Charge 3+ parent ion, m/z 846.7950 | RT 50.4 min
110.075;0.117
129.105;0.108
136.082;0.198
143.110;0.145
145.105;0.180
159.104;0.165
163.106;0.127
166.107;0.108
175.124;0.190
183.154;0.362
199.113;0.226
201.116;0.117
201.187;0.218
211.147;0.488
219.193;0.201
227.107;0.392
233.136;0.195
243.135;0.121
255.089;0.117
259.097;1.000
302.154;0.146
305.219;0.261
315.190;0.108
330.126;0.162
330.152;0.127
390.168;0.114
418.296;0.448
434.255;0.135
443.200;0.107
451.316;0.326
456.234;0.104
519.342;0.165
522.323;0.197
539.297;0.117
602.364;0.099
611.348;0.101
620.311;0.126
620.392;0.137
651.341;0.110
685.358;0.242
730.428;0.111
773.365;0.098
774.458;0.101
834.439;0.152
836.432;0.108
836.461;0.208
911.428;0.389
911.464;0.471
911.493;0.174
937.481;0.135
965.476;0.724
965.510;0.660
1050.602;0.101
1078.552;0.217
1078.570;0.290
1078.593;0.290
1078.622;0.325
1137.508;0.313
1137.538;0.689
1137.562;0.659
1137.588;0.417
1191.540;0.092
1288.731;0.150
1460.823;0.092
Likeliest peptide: [iTRAQ8plex]-ITTSEEIPLIPEPEYSFLR (firm)
Modifications: an iTRAQ 8-plex tag on the N-terminus; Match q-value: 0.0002; Protein match: UDENN domain-containing protein (Ahy_A03g014309, A0A445DXG1); Measured neutral mass: 2537.363 Da; Stretches of unproven order: S4-E5, P8-L9, P11-E12, P13-E14, Y15-R19
Marked peaks: 965.510: b6+; 1137.562: y9+; 911.464: y7+; 418.296: b1+; 1078.593: b7+; 685.358: y5+; 836.461: b5+; 519.342: b2+; 1288.731: b9+; 620.392: b3+; 390.168: int(PEY); 456.234: y7++; 1050.602: a7+

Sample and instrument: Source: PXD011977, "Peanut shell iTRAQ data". The sample under study is from Arachis hypogaea. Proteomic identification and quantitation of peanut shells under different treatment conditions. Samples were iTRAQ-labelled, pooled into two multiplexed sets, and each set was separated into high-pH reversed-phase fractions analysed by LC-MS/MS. Conditions of this sample: run type: fraction series; material: shell; extract: high-pH reversed-phase peptide fraction; itraq channels: mixed treatment conditions. Protein digestion was performed with trypsin. Data were collected on TripleTOF 5600.